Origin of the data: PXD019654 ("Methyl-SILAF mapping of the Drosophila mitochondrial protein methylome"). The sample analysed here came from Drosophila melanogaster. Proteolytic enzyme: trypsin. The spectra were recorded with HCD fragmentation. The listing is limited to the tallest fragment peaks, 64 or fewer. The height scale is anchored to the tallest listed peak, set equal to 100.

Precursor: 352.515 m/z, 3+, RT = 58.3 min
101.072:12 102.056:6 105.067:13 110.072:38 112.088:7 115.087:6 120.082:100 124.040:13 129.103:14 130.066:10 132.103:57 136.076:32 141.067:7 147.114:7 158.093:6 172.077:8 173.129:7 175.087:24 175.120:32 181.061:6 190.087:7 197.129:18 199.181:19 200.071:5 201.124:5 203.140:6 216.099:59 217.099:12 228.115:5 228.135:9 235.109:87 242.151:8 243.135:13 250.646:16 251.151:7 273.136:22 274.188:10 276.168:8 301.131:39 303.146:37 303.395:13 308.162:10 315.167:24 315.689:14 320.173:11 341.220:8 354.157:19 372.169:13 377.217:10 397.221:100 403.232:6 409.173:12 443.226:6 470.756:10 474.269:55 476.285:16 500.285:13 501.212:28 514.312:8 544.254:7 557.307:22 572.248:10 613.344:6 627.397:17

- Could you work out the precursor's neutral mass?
  The expression (m/z − 1.00728) × 3 evaluates to 1054.523 Da.

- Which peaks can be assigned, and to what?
  y1 +R 175.120, y2 +T 276.168, y3 +T 377.217, y4 +P 474.269, y5(2+) +R 315.689, y6(2+) +Y 397.221, y7(2+) +F 470.756, y1-NH3 158.093, y5-NH3 613.344, a2 235.109, imm(R-NH3) 112.088, imm(F) 120.082, imm(Y) 136.076

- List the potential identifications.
  1. DFYRPTTR [0.99]